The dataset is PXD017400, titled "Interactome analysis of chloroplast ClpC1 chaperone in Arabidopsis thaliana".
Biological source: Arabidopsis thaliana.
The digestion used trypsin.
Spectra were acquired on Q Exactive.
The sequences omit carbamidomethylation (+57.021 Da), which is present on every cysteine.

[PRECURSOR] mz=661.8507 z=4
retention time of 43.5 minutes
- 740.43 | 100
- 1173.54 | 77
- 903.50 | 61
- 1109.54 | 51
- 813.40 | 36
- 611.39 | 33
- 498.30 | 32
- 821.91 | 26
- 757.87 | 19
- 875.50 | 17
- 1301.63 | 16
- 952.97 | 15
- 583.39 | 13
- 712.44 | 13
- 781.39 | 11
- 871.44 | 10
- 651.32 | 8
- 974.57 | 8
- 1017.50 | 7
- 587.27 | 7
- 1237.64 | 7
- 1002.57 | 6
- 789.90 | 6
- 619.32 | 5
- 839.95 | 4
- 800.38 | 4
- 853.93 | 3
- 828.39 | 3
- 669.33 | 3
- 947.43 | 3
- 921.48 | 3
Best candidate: RDILLEYVQNVKPEFMEM[+15.9949]FVK, probability 85%; alternatively RDILLEYVQNVKPEFM[+15.9949]EMFVK, probability 5%
The doubt is over which residue is modified.
Calculated mass: 2643.3441 Da
Precursor mass error: +11.2 ppm
Share of listed intensity explained: 96%
Bond coverage: 11 of 20
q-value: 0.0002
Assigned peaks under the best match: y5+ (669.33) | y6+ (800.38) | y7+ (947.43) | y9+ (1173.54) | y9++ (587.27) | y10+ (1301.63) | y10++ (651.32) | y12++ (757.87) | y13++ (821.91) | y14++ (871.44) | y15++ (952.97) | y16++ (1017.50) | b4+ (498.30) | b5+ (611.39) | b6+ (740.43) | b7+ (903.50) | b8+ (1002.57) | y9-CH4SO+ (1109.54) | y10-CH4SO+ (1237.64) | y10-CH4SO++ (619.32) | y13-CH4SO++ (789.90) | y13-NH3++ (813.40) | a5+ (583.39) | a6+ (712.44) | a7+ (875.50) | a8+ (974.57)